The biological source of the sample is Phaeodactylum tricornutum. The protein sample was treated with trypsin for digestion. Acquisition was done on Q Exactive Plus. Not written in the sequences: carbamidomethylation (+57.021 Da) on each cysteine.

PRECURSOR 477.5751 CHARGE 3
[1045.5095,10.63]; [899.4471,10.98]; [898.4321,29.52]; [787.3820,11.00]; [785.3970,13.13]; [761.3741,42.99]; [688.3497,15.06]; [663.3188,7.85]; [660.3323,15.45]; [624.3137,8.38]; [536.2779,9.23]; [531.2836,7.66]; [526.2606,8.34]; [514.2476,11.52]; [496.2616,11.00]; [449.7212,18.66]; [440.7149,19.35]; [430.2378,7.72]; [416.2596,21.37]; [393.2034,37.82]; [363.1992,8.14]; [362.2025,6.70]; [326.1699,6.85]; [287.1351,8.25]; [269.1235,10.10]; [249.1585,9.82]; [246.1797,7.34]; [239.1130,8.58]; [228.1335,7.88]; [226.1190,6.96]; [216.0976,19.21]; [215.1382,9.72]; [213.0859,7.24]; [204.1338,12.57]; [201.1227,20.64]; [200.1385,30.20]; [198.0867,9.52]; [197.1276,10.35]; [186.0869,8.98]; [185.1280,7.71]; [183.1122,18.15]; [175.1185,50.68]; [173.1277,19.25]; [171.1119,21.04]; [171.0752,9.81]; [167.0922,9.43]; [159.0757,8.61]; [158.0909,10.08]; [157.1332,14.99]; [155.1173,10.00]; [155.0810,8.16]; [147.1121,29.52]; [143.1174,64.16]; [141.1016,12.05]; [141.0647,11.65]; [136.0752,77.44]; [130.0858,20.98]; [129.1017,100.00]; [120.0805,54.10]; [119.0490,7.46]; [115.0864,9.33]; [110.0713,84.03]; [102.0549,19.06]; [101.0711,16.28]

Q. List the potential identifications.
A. VANTFHTEDLQR (0.90)

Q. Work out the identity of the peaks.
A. 101.0711 immonium Q | 102.0549 immonium E | 110.0713 immonium H | 120.0805 immonium F | 143.1174 a2 | 158.0909 y1-NH3 | 171.1119 b2 | 175.1185 y1 | 269.1235 ANT-H2O internal | 287.1351 ANT internal | 416.2596 y3 | 440.7149 y7-H2O++ | 449.7212 y7++ | 514.2476 y8-H2O++ | 531.2836 y4 | 660.3323 y5 | 761.3741 y6 | 898.4321 y7 | 1045.5095 y8

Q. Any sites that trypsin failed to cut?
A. No.